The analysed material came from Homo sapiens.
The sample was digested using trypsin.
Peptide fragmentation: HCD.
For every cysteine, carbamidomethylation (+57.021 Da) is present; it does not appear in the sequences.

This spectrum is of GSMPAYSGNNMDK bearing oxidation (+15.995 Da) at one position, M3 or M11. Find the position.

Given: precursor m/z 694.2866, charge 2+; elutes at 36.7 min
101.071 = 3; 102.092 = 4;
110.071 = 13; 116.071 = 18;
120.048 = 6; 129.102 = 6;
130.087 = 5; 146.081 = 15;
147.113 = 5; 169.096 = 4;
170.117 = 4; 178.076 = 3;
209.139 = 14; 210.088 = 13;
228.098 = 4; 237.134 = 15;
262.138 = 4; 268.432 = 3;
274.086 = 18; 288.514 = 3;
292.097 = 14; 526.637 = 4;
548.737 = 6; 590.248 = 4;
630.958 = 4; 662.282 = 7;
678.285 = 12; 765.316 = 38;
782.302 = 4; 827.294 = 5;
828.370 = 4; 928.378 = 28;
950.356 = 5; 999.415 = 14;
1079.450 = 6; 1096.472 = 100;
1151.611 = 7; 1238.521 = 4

It sits on M3: GSM[Oxidation]PAYSGNNMDK. Placement on M3 fits y7+ at 765.316, y8+ at 928.378 and y10+ at 1096.472; placement on M11 does not.

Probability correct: 0.99
What each peak is: y1+ = 147.11; y2+ = 262.14; y6+ = 678.29; y7+ = 765.32; y8+ = 928.38; y9+ = 999.42; y10+ = 1096.47; y10++ = 548.74; b3+ = 292.10; y1-H2O+ = 129.10; y1-NH3+ = 130.09; y10-NH3+ = 1079.45; b3-CH4SO+ = 228.10; b3-H2O+ = 274.09; p-CH4SO++ = 662.28; internal PA = 169.10